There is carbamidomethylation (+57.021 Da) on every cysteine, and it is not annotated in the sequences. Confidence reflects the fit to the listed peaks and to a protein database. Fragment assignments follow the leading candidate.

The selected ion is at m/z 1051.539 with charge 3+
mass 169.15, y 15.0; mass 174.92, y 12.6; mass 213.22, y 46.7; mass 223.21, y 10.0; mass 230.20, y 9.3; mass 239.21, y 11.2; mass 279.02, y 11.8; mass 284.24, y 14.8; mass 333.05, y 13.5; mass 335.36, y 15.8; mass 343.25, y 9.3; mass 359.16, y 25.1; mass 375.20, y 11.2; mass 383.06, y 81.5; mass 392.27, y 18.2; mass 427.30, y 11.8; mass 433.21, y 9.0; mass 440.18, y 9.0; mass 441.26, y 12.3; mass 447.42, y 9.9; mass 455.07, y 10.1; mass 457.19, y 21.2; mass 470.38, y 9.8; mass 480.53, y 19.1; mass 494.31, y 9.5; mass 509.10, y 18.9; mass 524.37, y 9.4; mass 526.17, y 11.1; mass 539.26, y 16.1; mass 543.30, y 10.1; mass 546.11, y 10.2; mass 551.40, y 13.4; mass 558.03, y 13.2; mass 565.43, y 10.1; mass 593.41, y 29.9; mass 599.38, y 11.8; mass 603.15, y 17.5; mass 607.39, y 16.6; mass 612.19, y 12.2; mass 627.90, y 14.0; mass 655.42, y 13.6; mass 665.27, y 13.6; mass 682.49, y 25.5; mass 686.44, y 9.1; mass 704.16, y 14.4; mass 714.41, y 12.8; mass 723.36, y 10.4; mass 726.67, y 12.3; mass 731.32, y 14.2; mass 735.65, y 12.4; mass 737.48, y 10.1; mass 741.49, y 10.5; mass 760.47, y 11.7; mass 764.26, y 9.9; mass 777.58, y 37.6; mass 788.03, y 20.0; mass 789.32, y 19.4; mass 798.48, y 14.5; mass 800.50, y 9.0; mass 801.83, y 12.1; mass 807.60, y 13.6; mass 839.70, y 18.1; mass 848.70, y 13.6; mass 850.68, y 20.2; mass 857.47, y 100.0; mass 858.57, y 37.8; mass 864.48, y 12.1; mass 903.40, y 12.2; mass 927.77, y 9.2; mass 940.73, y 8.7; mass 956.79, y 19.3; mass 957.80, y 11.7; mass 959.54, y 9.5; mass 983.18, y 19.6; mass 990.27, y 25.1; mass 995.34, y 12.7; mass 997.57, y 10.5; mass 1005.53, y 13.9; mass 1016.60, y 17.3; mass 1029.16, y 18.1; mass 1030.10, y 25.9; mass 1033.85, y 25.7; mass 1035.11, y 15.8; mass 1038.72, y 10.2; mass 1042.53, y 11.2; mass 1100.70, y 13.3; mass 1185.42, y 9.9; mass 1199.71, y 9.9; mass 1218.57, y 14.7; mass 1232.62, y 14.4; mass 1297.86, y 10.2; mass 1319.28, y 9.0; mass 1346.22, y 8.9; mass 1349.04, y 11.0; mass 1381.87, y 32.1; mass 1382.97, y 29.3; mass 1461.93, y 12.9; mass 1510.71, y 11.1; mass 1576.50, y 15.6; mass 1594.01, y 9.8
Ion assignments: 359.16 y3, 760.47 y7, 857.47 y8, 1232.62 y11, 284.24 b3, 480.53 b5, 593.41 b6, 777.58 b8, 848.70 b9, 1381.87 b14, 1594.01 b16, 1042.53 b20++, 858.57 y8 13C, 1382.97 b14 13C
Top candidate: LGIPVIALADTDSDPDVIDYIVPGNDDAIR, probability 90%
Modifications: none | Theoretical neutral mass: 3151.5925 Da | Backbone bonds with an ion: 12 of 29 | Residues the ladder does not order: L1-I3, P4-V5, A7-L8, D10-D14, P15-D16, V17-D19, I21-V22, G24-D27, A28-R30

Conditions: Cleaved with trypsin. Fragmentation was done with HCD. Fragment masses are of low resolution, good to about 0.5 m/z.